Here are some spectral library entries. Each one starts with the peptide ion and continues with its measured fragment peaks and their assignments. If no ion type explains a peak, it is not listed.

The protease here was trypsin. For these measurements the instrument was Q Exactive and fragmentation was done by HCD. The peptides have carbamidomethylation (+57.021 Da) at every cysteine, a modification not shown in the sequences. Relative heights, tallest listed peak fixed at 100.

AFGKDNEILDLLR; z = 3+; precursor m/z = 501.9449
120.081:100 Imm-F
158.092:5 y1-NH3
175.119:22 y1
186.124:8 internal GK
191.118:26 a2
199.180:4 internal IL-CO
201.123:9 internal LD-CO
219.113:7 b2
227.175:3 internal IL
229.118:7 internal LD
271.176:5 y2-NH3
288.203:4 y2
342.201:4 internal ILD
401.287:20 y3
516.314:26 y4
629.398:36 y5
643.359:4 y11++
742.481:6 y6
762.341:18 b7
1100.595:4 y9
Confidence in the match: 0.99

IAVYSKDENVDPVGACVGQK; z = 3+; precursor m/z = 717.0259
157.133:39 a2
169.133:38 internal PV-CO
171.113:9 internal AV
185.128:83 b2
186.124:61 internal NV-CO
197.128:15 internal PV
214.118:32 internal NV
216.134:10 y4++
254.150:8 internal PVG
284.197:21 b3
289.096:9 internal GAC
332.193:26 y3
431.261:15 y4
458.240:39 y9++
591.291:15 y5
662.330:12 y6
719.350:98 y7
818.420:27 y8
915.471:100 y9
1020.499:16 b9
1030.498:26 y10
1234.595:22 b11
Confidence in the match: 0.99

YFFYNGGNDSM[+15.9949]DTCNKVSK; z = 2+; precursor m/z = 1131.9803
234.145:30 y2
243.145:5 internal NK
267.149:6 internal FF-CO
278.113:7 internal YN
283.144:90 a2
295.144:9 internal FF
311.139:100 b2
333.213:21 y3
425.182:10 internal FYN
458.208:34 b3
461.309:8 y4
575.352:8 y5
735.381:9 y6
836.428:17 y7
903.376:9 y16++
944.912:8 y17-CH4SO++
951.457:9 y8
976.911:10 y17++
1099.977:14 precursor-CH4SO++
1121.527:10 y10-CH4SO
1123.456:8 precursor-NH3++
1185.521:12 y10
1300.551:6 y11
1407.612:8 y13-CH4SO
1464.641:15 y14-CH4SO
1471.622:7 y13
1528.636:20 y14
1578.678:18 y15-CH4SO
1625.660:6 y15-NH3
1642.677:13 y15
1741.751:7 y16-CH4SO
1805.735:8 y16
Confidence in the match: 0.99

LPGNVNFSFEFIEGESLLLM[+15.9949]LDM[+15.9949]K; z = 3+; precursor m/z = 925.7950
215.139:20 internal IE-CO
243.134:29 internal IE
294.148:37 y2
330.166:12 internal ESL
368.193:11 internal PGNV
409.175:38 y3
458.262:10 y4-CH4SO
522.262:40 y4
605.296:46 y5-CH4SO
669.294:23 y5
718.379:37 y6-CH4SO
782.379:44 y6
811.405:10 b8-H2O
831.463:33 y7-CH4SO
895.461:47 y7
944.549:12 y8-CH4SO
976.491:28 b9
1008.546:13 y8
1095.578:26 y9
1105.529:100 b10
1252.603:79 b11
1281.641:36 y11
1346.682:10 y12-CH4SO
1347.682:19 b12-H2O
1365.689:44 b12
1494.728:10 b13
Confidence in the match: 0.99